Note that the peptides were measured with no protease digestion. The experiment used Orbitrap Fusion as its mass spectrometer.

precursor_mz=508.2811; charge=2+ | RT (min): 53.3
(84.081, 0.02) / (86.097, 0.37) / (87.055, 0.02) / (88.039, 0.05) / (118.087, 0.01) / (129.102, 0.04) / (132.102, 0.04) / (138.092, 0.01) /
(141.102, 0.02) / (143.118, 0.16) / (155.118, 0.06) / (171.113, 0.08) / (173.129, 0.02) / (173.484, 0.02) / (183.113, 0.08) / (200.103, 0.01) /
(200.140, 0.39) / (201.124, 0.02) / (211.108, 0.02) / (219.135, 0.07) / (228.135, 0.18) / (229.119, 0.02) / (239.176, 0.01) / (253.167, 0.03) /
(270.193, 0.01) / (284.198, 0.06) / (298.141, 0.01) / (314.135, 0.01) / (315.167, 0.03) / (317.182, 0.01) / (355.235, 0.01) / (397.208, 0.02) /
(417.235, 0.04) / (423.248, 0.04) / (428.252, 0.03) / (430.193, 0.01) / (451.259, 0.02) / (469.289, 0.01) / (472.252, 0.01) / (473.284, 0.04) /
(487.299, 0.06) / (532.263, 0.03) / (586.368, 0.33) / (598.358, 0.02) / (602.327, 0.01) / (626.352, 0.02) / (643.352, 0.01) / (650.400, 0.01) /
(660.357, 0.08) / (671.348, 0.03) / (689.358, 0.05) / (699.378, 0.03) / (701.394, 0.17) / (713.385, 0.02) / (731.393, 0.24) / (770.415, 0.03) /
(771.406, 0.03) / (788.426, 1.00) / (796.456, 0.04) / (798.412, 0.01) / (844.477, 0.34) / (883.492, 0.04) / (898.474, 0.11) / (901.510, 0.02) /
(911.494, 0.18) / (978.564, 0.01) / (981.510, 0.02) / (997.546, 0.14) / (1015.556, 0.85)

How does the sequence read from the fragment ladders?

Precursor m/z 508.2811 at 2+ works out to 1014.548 Da neutral mass.

Start at 19.018 (water plus a proton) and follow the y series from the C-terminus:
y1 118.087: +99.069 = V
y3 317.182: +199.095 = maybe A + Q; order not shown
y4 473.284: +156.102 = R
y5 586.368: +113.084 = L/I
y6 701.394: +115.026 = D
y7 788.426: +87.032 = S
y8 901.510: +113.084 = L/I
Final y -> MH+: 114.04 = N

From the N-terminus, the b series, with one proton (1.007) as its origin:
b2 228.135: +227.128 = maybe A + R, or L/I + N, or Q + V; order not shown
b3 315.167: +87.032 = S
b4 430.193: +115.026 = D
b6 699.378: +269.185 = maybe L/I + R; order not shown
b7 770.415: +71.037 = A
b8 898.474: +128.059 = Q
Mass difference, last b ion to MH+ minus H2O: 99.07 = V

Match: NLSDLRAQV, calculated mass 1014.546 Da. Caveat: nothing in these steps tells L from I.

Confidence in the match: 0.99
Matched peaks: 118.09 -> y1, 317.18 -> y3, 473.28 -> y4, 586.37 -> y5, 701.39 -> y6, 788.43 -> y7, 901.51 -> y8, 451.26 -> y8++, 228.14 -> b2, 315.17 -> b3, 430.19 -> b4, 699.38 -> b6, 770.42 -> b7, 898.47 -> b8, 229.12 -> y2-NH3, 771.41 -> y7-NH3, 883.49 -> y8-H2O, 211.11 -> b2-NH3, 298.14 -> b3-NH3, 87.06 -> a1, 200.14 -> a2, 1015.56 -> parent, 173.13 -> int LS-CO, 183.11 -> int LS-H2O, 200.10 -> int AQ, 201.12 -> int LS, 270.19 -> int LR, 469.29 -> int LRAQ, 472.25 -> int SDLR, 86.10 -> immonium L/I, 88.04 -> immonium D
Probably co-isolated: GIIAKDPTSL (2+, m/z 507.80): 132.10 -> y1, 171.11 -> b2, 219.14 -> y2, 284.20 -> b3, 355.24 -> b4, 417.24 -> y4, 532.26 -> y5, 598.36 -> b6, 660.36 -> y6, 731.39 -> y7, 796.46 -> b8, 844.48 -> y8